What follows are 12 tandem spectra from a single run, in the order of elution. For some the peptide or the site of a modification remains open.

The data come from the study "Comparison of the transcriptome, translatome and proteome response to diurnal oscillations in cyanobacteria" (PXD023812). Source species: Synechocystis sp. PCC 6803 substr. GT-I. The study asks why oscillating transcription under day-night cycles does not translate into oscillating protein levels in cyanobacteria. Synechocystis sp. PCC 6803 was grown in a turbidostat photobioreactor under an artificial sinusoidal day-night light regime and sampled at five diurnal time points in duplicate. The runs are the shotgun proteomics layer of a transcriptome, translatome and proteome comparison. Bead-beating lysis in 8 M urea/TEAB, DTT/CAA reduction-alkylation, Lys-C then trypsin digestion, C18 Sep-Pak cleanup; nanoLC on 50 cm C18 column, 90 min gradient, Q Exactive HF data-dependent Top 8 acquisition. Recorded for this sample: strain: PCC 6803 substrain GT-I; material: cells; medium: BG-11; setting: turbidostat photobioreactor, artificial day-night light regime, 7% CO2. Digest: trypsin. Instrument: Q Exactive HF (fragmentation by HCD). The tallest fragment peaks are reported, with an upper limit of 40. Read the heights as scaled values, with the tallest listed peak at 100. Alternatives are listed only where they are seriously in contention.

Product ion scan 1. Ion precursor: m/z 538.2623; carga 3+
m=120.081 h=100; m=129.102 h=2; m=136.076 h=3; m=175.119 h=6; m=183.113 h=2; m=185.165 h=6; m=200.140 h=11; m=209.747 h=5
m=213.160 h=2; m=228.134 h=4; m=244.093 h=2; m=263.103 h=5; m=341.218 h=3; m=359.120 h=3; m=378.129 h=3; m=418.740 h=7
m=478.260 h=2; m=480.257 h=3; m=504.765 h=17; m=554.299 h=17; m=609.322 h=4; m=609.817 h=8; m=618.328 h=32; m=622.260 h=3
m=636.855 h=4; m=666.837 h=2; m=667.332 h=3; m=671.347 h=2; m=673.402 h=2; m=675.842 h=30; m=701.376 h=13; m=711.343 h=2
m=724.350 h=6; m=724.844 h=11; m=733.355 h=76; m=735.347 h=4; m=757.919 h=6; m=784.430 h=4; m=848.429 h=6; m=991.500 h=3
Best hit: FN[Deamidated]N[Deamidated]QVGDRTVGFTR [near certain, 99%]
Bonds covered: 8 of 13 | Neutral mass: 1611.765 Da
Explained peaks: {"120.081": "Imm-F", "733.355": "y13++", "618.328": "y11++", "675.842": "y12++", "504.765": "y9++", "554.299": "y10++", "200.140": "int QV-CO", "724.844": "y13-NH3++", "609.817": "y11-NH3++", "418.740": "y7++", "724.350": "y13-H2O++", "175.119": "y1", "263.103": "b2", "228.134": "int QV", "609.322": "y11-H2O++", "991.500": "y9-NH3", "359.120": "int N[Deamidated]N[Deamidated]Q", "667.332": "y12-NH3++", "480.257": "y4", "378.129": "b3", "244.093": "int N[Deamidated]Q", "666.837": "y12-H2O++"}

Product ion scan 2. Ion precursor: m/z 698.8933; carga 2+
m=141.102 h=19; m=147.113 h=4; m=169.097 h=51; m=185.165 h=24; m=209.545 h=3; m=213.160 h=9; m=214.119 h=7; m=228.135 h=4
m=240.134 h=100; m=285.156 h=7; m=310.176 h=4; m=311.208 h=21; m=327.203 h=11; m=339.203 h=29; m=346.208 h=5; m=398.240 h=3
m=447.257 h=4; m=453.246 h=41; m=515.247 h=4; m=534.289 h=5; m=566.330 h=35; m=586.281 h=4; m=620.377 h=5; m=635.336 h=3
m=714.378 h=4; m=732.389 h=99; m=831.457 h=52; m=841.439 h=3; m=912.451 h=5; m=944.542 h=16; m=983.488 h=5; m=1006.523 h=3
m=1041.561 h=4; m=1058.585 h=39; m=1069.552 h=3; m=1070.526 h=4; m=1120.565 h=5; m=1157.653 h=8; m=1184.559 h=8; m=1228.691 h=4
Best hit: [Delta:H(2)C(2)]-AAAVNIVPTSTGAAK [very likely, 90%]
Bonds covered: 11 of 14 | Neutral mass: 1395.772 Da
Explained peaks: {"240.134": "b3", "732.389": "y8", "831.457": "y9", "169.097": "b2", "453.246": "b5", "1058.585": "y11", "566.330": "b6", "339.203": "b4", "185.165": "int IV-CO", "311.208": "a4", "141.102": "a2", "944.542": "y10", "327.203": "int VNI", "213.160": "int IV", "1157.653": "y12", "214.119": "int VN", "285.156": "int AVN", "534.289": "y6", "346.208": "y4", "1228.691": "y13", "714.378": "y8-H2O", "1041.561": "y11-NH3", "228.135": "int NI", "515.247": "int PTSTGA", "447.257": "y5", "147.113": "y1", "398.240": "int AVNI", "635.336": "y7"}

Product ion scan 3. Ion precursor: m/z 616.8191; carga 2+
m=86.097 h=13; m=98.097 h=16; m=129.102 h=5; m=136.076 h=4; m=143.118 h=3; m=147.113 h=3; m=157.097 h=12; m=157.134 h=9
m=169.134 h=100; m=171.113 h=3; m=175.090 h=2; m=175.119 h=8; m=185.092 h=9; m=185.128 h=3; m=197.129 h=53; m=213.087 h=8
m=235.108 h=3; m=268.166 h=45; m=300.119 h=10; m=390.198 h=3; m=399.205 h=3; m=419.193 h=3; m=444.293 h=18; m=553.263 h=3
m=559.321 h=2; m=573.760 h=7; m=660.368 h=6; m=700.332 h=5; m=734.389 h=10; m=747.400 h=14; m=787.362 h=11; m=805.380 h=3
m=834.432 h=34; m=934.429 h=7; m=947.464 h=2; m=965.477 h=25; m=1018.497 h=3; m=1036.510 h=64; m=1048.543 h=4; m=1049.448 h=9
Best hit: [Delta:H(2)C(2)]-AVAMSSTDGLVR [likely, 80%]; none of these [long shot, 20%]
Neutral mass: 1231.624 Da
Explained peaks: {"169.134": "a2", "1036.510": "y10", "197.129": "b2", "268.166": "b3", "834.432": "y8", "965.477": "y9", "444.293": "y4", "747.400": "y7", "86.097": "Imm-L/I", "175.119": "y1", "660.368": "y6", "1018.497": "y10-H2O", "143.118": "int VA-CO", "171.113": "int VA", "399.205": "b4", "947.464": "y9-H2O", "559.321": "y5"}

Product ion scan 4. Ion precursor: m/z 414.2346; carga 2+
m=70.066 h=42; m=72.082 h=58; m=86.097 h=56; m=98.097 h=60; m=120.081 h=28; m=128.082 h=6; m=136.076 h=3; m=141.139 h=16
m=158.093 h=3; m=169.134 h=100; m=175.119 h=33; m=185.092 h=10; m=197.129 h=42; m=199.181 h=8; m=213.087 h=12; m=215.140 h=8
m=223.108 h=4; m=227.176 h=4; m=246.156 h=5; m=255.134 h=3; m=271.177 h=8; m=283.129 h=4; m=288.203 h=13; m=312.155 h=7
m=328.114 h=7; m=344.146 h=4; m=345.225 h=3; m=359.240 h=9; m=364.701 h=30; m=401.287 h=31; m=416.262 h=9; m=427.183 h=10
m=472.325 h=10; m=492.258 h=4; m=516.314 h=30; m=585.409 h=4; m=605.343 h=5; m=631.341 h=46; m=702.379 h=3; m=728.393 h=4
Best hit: [Delta:H(2)C(2)]-VADDILR [likely, 80%]; none of these [long shot, 20%]
Neutral mass: 826.455 Da
Explained peaks: {"169.134": "a2", "98.097": "a1", "72.082": "Imm-V", "86.097": "Imm-L/I", "631.341": "y5", "197.129": "b2", "175.119": "y1", "401.287": "y3", "516.314": "y4", "288.203": "y2", "427.183": "b4", "199.181": "int IL-CO", "271.177": "y2-NH3", "312.155": "b3", "344.146": "int DDI", "227.176": "int IL", "158.093": "y1-NH3", "702.379": "y6"}

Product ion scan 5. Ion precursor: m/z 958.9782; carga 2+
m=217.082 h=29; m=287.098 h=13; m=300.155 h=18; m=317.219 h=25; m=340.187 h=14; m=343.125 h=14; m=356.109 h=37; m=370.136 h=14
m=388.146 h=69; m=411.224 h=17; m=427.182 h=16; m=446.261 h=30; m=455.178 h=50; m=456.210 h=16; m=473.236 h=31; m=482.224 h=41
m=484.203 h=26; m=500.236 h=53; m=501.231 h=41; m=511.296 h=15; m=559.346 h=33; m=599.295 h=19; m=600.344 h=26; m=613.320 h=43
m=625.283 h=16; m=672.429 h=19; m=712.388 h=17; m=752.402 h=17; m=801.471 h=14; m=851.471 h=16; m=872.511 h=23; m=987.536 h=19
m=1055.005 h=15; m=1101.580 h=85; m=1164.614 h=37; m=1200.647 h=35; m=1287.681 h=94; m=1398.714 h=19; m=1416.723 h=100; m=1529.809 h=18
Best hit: TN[Deamidated]GNIESVNDAEIIEGIK [near certain, 98%]
Bonds covered: 13 of 17 | Neutral mass: 1915.942 Da
Explained peaks: {"1416.723": "y13", "1287.681": "y12", "1101.580": "y10", "388.146": "b4", "501.231": "b5", "1200.647": "y11", "559.346": "y5", "473.236": "a5", "446.261": "y4", "217.082": "b2", "484.203": "b5-NH3", "317.219": "y3", "872.511": "y8", "987.536": "y9", "1398.714": "y13-H2O", "672.429": "y6", "300.155": "int IEG", "1529.809": "y14", "801.471": "y7", "370.136": "b4-H2O", "287.098": "int N[Deamidated]GN"}

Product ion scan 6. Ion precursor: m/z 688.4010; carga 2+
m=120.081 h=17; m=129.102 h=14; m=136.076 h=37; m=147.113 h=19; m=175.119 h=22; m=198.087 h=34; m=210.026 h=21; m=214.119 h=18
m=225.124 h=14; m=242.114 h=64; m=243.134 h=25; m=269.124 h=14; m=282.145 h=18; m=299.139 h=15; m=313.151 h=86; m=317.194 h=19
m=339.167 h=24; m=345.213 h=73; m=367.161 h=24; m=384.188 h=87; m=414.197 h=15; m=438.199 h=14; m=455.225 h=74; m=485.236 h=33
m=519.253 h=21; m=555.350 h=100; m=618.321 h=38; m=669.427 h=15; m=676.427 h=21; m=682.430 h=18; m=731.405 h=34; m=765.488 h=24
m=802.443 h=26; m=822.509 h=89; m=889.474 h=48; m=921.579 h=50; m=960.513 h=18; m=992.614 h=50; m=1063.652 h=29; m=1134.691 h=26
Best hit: [Delta:H(2)C(2)]-TNAAAVGPIPLPTK [likely, 80%]; none of these [long shot, 20%]
Neutral mass: 1374.787 Da
Explained peaks: {"555.350": "y5", "822.509": "y8", "384.188": "b4", "313.151": "b3", "455.225": "b5", "345.213": "y3", "242.114": "b2", "992.614": "y10", "921.579": "y9", "1063.652": "y11", "1134.691": "y12", "765.488": "y7", "367.161": "b4-NH3", "147.113": "y1", "214.119": "a2", "129.102": "y1-H2O", "438.199": "b5-NH3"}

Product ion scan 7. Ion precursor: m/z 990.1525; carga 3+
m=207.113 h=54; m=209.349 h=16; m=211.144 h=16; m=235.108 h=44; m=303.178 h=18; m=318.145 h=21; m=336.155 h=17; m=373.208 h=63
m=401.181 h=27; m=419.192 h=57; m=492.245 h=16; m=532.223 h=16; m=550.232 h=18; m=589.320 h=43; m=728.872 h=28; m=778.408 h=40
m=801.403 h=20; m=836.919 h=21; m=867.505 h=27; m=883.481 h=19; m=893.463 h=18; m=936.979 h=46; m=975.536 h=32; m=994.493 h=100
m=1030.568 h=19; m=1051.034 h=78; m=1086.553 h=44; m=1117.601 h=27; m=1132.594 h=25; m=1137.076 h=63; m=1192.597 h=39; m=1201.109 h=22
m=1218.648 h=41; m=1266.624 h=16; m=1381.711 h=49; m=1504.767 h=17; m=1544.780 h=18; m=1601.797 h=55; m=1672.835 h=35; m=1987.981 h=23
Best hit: SFTTMQTALN[Deamidated]SLAGYYTSYGARPIPEK [near certain, 99%]
Bonds covered: 19 of 26 | Neutral mass: 2967.436 Da
Explained peaks: {"994.493": "y18++", "1051.034": "y19++", "373.208": "y3", "1137.076": "y21++", "419.192": "b4-H2O", "1601.797": "y14", "207.113": "a2", "1381.711": "y12", "936.979": "y17++", "1086.553": "y20++", "235.108": "b2", "1218.648": "y11", "1192.597": "y22-NH3++", "1672.835": "y15", "1117.601": "y10", "867.505": "y8", "1987.981": "y18", "1201.109": "y22++", "318.145": "b3-H2O", "836.919": "y15++", "801.403": "y14++", "1030.568": "y9", "550.232": "b5-H2O", "1544.780": "y13", "893.463": "y16++", "336.155": "b3", "211.144": "int PI", "1266.624": "y23++"}

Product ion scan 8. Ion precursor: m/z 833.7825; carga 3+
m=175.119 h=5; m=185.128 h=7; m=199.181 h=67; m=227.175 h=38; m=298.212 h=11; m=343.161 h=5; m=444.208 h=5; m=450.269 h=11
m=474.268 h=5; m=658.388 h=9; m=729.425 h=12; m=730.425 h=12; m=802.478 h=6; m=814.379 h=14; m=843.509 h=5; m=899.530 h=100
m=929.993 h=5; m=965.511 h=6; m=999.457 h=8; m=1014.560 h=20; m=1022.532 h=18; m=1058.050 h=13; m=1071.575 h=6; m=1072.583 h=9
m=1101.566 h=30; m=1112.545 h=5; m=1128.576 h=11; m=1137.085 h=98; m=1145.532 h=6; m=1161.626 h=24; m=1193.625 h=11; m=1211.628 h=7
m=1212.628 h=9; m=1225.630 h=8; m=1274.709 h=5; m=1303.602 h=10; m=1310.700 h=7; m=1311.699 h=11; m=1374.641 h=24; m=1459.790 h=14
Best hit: IIASANAQRN[Deamidated]GQIFDPSNLVTLR [very likely, 95%]
Bonds covered: 14 of 22 | Neutral mass: 2498.326 Da
Explained peaks: {"899.530": "y8", "1137.085": "y21++", "199.181": "a2", "227.175": "b2", "1101.566": "y20++", "1161.626": "y10", "1014.560": "y9", "1022.532": "y18++", "1459.790": "y13", "1058.050": "y19++", "298.212": "b3", "450.269": "y8++", "1193.625": "y22++", "1128.576": "y21-NH3++", "1225.630": "b12", "185.128": "int IA", "965.511": "y17++", "802.478": "y7", "175.119": "y1", "1274.709": "y11", "929.993": "y16++"}

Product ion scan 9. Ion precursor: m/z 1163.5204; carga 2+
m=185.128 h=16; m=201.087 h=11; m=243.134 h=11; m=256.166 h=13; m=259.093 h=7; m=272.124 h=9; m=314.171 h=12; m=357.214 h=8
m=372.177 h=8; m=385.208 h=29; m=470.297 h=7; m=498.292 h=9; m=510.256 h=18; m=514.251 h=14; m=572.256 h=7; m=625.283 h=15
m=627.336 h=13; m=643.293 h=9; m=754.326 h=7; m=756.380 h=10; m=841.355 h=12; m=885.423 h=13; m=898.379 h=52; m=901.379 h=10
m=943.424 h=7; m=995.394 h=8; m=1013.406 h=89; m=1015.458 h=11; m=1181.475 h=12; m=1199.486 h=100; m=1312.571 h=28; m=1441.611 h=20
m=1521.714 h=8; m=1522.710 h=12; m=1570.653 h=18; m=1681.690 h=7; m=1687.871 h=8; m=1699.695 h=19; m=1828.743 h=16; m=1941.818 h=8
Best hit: LAAELEEEEIWN[Deamidated]GSEDSFEK [near certain, 99%]
Bonds covered: 15 of 19 | Neutral mass: 2325.026 Da
Explained peaks: {"1199.486": "y10", "1013.406": "y9", "898.379": "y8", "385.208": "b4", "1312.571": "y11", "1441.611": "y12", "1699.695": "y14", "510.256": "y4", "1570.653": "y13", "1828.743": "y15", "185.128": "b2", "625.283": "y5", "256.166": "b3", "627.336": "b6", "885.423": "b8", "314.171": "int AEL", "841.355": "y7", "1181.475": "y10-H2O", "243.134": "int EL", "201.087": "int AE", "756.380": "b7", "272.124": "int AAE", "498.292": "b5", "995.394": "y9-H2O", "357.214": "a4", "372.177": "int ELE", "1941.818": "y16", "754.326": "y6", "470.297": "a5", "259.093": "int EE", "1681.690": "y14-H2O"}

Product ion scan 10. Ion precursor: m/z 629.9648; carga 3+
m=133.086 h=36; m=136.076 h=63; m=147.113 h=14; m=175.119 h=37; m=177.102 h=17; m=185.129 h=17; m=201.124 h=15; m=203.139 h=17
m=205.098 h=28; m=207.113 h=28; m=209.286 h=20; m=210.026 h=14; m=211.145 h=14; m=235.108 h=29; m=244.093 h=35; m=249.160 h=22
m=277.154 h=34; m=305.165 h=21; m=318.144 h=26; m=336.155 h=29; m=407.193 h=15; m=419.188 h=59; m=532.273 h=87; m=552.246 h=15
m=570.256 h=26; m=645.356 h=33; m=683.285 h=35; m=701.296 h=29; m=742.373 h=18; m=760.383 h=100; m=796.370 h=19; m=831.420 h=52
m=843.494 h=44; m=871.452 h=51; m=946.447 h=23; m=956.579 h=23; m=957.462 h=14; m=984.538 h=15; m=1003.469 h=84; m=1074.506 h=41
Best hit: YATYAMLAGDAS[Formyl]ILDER [very likely, 90%]
Bonds covered: 13 of 16 | Neutral mass: 1886.873 Da
Explained peaks: {"760.383": "y6", "532.273": "y4", "1003.469": "y9", "136.076": "Imm-Y", "419.188": "y3", "831.420": "y7", "1074.506": "y10", "175.119": "y1", "683.285": "b6-H2O", "244.093": "int AGD", "645.356": "y5", "336.155": "b3", "235.108": "b2", "701.296": "b6", "207.113": "a2", "570.256": "b5", "318.144": "b3-H2O", "946.447": "y8", "796.370": "b7-H2O", "742.373": "y6-H2O", "185.129": "int LA", "407.193": "int ATYA", "552.246": "b5-H2O"}

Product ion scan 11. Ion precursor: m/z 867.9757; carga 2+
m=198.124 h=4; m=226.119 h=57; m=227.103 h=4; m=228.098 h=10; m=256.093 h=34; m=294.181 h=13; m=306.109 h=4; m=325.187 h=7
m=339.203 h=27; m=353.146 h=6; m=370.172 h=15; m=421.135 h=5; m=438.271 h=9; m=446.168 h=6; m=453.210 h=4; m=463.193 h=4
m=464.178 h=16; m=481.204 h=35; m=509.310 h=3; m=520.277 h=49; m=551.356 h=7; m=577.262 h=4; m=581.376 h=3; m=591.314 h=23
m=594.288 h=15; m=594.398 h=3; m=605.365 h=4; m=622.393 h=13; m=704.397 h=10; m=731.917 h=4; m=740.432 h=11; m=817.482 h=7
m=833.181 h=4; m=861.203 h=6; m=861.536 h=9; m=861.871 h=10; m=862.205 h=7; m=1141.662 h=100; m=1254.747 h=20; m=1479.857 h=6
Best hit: [Delta:H(2)C(2)]-DNPQLPNLLLAPEFK [likely, 80%]; none of these [long shot, 20%]
Neutral mass: 1733.937 Da
Explained peaks: {"1141.662": "y10", "226.119": "int PQ", "520.277": "y4", "481.204": "b4", "256.093": "b2", "339.203": "int PQL", "591.314": "y5", "1254.747": "y11", "464.178": "b4-NH3", "594.288": "b5", "294.181": "y2", "622.393": "int PNLLLA", "740.432": "y13++", "704.397": "y6", "228.098": "a2", "438.271": "int LPNL", "325.187": "int LPN", "817.482": "y7", "551.356": "int PNLLL", "1479.857": "y13", "353.146": "b3", "198.124": "int PQ-CO", "731.917": "y13-NH3++", "577.262": "b5-NH3", "453.210": "a4", "463.193": "b4-H2O", "227.103": "int PE"}

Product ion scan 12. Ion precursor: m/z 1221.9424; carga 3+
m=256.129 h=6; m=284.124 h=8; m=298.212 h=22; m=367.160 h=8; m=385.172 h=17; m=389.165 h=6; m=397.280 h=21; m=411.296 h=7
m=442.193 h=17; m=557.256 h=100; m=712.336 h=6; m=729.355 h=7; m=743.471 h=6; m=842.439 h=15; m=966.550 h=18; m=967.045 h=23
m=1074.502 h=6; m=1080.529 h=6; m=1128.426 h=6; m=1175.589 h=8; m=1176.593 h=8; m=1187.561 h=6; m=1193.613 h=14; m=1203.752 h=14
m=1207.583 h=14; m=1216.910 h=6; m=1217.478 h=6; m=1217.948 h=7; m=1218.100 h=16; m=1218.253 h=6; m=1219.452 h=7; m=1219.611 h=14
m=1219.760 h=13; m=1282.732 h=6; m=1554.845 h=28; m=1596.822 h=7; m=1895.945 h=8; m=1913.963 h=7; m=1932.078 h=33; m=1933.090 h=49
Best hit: GYTNPITIYGLPFATLGTLLDHTSLEDTTPASEGP isolated at M+1 [toss-up, 60%]; none of these [toss-up, 40%]
Neutral mass: 3662.805 Da (M+1 peak)
Explained peaks: {"557.256": "y6", "442.193": "y5-H2O", "385.172": "int PASE", "842.439": "b8-H2O", "1193.613": "b11", "284.124": "y3-H2O", "1176.593": "b11-NH3", "1175.589": "b11-H2O", "729.355": "b7-H2O", "389.165": "y4", "256.129": "int PAS", "1080.529": "b10"}